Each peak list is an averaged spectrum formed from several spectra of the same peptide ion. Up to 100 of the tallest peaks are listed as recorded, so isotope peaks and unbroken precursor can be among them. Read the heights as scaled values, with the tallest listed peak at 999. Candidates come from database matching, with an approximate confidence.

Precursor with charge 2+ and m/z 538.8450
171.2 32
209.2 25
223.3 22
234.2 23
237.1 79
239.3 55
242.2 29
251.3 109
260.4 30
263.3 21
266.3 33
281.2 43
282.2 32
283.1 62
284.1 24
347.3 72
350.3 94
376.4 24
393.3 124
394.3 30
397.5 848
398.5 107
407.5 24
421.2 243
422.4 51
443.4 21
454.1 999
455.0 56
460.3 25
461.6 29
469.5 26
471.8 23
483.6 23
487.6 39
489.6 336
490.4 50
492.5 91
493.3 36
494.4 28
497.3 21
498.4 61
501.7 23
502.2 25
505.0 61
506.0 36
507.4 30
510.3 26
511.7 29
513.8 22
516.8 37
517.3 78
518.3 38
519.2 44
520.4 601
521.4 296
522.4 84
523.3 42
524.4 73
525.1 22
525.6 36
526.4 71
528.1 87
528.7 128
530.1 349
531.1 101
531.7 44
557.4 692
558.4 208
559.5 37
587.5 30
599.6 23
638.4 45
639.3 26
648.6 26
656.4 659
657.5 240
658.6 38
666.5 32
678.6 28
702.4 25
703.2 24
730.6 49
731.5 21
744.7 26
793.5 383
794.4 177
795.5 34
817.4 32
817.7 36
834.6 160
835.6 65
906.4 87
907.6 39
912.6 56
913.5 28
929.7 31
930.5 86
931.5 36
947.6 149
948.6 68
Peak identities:
460.3,y4
557.4,y5 +P
656.4,y6 +V
793.5,y7 +H
397.5,y7^2
906.4,y8 +L
454.1,y8^2
489.6,y9^2 +A
421.2,b4
520.4,b5 +V
817.4,b8 +PIS
930.5,b9 +L
242.2,y2-H2O
638.4,y6-H2O
912.6,b9-H2O
393.3,a4
530.1,p-H2O^2
422.4,b4 13C
558.4,y5 13C
657.5,y6 13C
794.4,y7 13C
907.6,y8 13C
913.5,b9-H2O 13C
931.5,b9 13C
Peptide call: VALHVPISLK
Probability correct: 99%
Share of listed intensity explained: 63%
Backbone bonds with an ion: 8 of 9
Source protein: Leukemia inhibitory factor receptor (Lifr, O70535)
Protein positions: 427-436
Order not fixed by the main ion series: I7-S8

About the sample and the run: Sample species: Rattus norvegicus. Note that fragmentation was by CID. The fragment scans are low resolution (about ±0.5 m/z).